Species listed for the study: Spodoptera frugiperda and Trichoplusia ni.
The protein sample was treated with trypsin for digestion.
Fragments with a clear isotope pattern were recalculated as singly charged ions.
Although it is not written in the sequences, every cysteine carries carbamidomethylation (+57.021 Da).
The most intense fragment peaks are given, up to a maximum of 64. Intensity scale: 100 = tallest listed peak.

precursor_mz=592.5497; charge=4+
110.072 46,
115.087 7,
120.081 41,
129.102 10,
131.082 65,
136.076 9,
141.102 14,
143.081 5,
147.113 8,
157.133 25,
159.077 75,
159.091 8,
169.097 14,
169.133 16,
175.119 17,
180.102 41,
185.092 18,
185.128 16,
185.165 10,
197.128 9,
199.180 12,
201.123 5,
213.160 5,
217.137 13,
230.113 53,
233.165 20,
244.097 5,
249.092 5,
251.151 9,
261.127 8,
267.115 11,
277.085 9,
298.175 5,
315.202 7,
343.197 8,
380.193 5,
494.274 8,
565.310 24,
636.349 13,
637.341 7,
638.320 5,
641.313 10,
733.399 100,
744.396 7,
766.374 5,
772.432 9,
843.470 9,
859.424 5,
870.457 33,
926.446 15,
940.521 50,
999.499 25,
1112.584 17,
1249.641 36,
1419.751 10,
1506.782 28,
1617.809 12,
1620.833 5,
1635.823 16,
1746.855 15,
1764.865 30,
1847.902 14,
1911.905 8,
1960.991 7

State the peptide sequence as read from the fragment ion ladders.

The precursor has m/z 592.5497 and charge 4+, which gives a neutral mass of 2366.170 Da.

Series: y; read from: C-terminus; start: water plus a proton (19.018):
y1 175.119: +156.101 = R
y(n) 494.274: +319.155 = a gap that may be R + Y (this step gives no order)
y(n) 565.310: +71.036 = A
y(n) 636.349: +71.039 = A
y(n) 733.399: +97.050 = P
y(n) 870.457: +137.058 = H
y(n) 999.499: +129.042 = E
y(n) 1112.584: +113.085 = L/I
y(n) 1249.641: +137.057 = H
y(n) 1419.751: +170.110 = a gap that may be A + V, or G + L/I (this step gives no order)
y(n) 1506.782: +87.031 = S
y(n) 1635.823: +129.041 = E
y(n) 1764.865: +129.042 = E
y(n) 1911.905: +147.040 = M(+15.99)
Intact peptide (MH+) less the final y ion: 455.27 = an open gap

We read the b series from the N-terminus, starting from a proton (1.007):
b2 159.077: +158.070 = a gap that may be A + S, or G + T (this step gives no order)
b3 230.113: +71.036 = A
b4 343.197: +113.084 = L/I

Across the two ladders, b 343.197 to the complement of y 1911.905: 113.08 = L/I

That gives [158.070]ALLM(+15.99)EES[170.110]HLEHPAA[319.155]R; these steps do not settle the rest. L is written for L/I.

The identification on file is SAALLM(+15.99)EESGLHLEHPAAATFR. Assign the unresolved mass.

158.070: SA, 158.069 by calculation
170.110: GL, 170.106 by calculation
319.155: ATF, 319.153 by calculation
Total: 2366.169 Da calculated, 2366.170 Da from the precursor.

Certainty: very high
Labelled peaks: 110.072 = imm(H), 115.087 = internal AA-CO, 120.081 = imm(F), 131.082 = a2+, 141.102 = internal PA-CO, 143.081 = internal AA, 157.133 = internal AL-CO, 159.077 = b2+, 169.097 = internal PA, 175.119 = y1+, 185.128 = internal AL, 230.113 = b3+, 249.092 = internal M(+15.99)E-CO, 251.151 = internal LH, 261.127 = internal LM(+15.99), 277.085 = internal M(+15.99)E, 315.202 = a4+, 343.197 = b4+, 380.193 = internal HLE, 494.274 = y4+, 565.310 = y5+, 636.349 = y6+, 733.399 = y7+, 870.457 = y8+, 999.499 = y9+, 1112.584 = y10+, 1249.641 = y11+, 1419.751 = y13+, 1506.782 = y14+, 1617.809 = y15-H2O+, 1635.823 = y15+, 1746.855 = y16-H2O+, 1764.865 = y16+, 1847.902 = y17-CH4SO+, 1911.905 = y17+, 1960.991 = y18-CH4SO+